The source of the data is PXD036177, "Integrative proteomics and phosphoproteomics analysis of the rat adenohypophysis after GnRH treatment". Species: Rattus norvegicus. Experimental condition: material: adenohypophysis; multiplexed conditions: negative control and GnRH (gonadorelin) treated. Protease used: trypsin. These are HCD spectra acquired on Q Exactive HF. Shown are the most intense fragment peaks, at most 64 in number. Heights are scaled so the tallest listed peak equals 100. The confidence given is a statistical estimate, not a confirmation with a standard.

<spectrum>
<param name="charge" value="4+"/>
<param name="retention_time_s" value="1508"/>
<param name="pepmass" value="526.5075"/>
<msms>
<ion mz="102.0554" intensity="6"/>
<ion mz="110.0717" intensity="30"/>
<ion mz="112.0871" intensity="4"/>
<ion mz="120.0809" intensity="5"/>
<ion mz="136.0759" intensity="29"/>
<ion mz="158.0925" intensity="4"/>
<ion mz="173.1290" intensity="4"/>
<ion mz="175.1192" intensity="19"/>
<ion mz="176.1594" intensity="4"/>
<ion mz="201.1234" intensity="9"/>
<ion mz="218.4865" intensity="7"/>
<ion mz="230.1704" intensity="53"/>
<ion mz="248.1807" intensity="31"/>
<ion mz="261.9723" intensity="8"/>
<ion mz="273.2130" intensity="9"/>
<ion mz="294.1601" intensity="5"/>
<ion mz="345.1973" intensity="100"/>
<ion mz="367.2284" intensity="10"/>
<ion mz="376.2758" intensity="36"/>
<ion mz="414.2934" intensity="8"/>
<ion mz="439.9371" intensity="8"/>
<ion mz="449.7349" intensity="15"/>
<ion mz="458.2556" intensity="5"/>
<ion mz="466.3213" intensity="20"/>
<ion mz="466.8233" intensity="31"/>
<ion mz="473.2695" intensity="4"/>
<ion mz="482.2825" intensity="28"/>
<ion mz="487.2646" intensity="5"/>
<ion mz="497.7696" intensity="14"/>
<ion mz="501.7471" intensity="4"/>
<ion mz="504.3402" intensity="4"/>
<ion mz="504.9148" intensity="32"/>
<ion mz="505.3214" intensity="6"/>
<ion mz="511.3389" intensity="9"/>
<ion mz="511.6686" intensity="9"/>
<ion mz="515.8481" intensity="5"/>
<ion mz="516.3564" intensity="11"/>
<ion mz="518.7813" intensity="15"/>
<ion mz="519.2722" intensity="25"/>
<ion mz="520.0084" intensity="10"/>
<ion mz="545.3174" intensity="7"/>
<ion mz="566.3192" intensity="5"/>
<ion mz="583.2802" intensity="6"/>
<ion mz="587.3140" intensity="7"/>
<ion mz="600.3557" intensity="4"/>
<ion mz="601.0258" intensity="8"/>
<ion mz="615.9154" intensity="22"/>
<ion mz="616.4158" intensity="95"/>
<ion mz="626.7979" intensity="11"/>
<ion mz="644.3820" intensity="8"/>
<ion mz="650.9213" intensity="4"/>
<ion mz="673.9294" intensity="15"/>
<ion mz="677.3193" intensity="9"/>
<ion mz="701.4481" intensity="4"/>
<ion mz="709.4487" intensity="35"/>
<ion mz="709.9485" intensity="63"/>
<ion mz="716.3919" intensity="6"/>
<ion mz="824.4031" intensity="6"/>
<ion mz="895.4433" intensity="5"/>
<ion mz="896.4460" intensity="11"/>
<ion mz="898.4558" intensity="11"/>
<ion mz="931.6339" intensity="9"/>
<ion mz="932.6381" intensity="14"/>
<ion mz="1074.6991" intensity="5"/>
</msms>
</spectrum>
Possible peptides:
  (tmt)-HYGYTSYSVSDSEK(tmt) and a sodium ion in place of a proton (+21.982 Da), position not fixed by the fragments, probability 0.75
  another sequence or form, probability 0.25
Measured neutral mass: 2102.001 Da
Marked peaks:
376.28: y1
505.32: y2
501.75: y7^2+
583.28: y8^2+
626.80: y9^2+
677.32: y10^2+
367.23: b1
587.31: b3
294.16: b3^2+
102.06: immonium E
110.07: immonium H
136.08: immonium Y
230.17: tag ion